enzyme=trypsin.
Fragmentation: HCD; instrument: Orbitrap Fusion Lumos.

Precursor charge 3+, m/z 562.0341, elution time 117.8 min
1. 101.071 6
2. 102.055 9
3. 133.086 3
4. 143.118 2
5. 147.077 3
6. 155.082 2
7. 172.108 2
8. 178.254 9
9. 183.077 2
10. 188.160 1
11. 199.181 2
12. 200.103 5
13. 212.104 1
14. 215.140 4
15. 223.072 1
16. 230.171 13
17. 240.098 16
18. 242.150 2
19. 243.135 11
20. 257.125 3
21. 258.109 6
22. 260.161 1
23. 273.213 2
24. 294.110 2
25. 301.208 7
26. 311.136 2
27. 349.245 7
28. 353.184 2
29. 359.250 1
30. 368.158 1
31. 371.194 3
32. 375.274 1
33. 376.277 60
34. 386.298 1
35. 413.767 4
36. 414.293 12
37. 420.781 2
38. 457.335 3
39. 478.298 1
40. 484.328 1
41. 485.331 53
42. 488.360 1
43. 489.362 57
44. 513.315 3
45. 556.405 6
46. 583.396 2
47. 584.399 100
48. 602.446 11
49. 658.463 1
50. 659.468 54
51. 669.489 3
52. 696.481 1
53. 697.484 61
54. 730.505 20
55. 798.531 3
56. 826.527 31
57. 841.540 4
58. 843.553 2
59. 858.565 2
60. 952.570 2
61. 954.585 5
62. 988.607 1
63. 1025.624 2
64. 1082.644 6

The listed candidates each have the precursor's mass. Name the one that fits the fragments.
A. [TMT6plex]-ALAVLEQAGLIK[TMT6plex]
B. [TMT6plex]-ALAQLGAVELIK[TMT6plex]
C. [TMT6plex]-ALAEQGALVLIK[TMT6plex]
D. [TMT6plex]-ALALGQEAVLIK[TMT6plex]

A ([TMT6plex]-ALAVLEQAGLIK[TMT6plex]).

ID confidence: 99%
Fragment assignments: 376.277 y1 | 489.362 y2 | 602.446 y3 | 659.468 y4 | 730.505 y5 | 858.565 y6 | 301.208 b1 | 414.293 b2 | 485.331 b3 | 584.399 b4 | 697.484 b5 | 826.527 b6 | 954.585 b7 | 1025.624 b8 | 1082.644 b9 | 359.250 y1-NH3 | 841.540 y6-NH3 | 273.213 a1 | 386.298 a2 | 457.335 a3 | 556.405 a4 | 669.489 a5 | 798.531 a6 | 172.108 int(QA-CO) | 200.103 int(QA) | 215.140 int(LE-CO) | 240.098 int(EQ-H2O) | 242.150 int(AGL) | 243.135 int(LE) | 257.125 int(QAG) | 258.109 int(EQ) | 353.184 int(LEQ-H2O) | 371.194 int(LEQ) | 101.071 imm(Q) | 102.055 imm(E) | 230.171 whole tag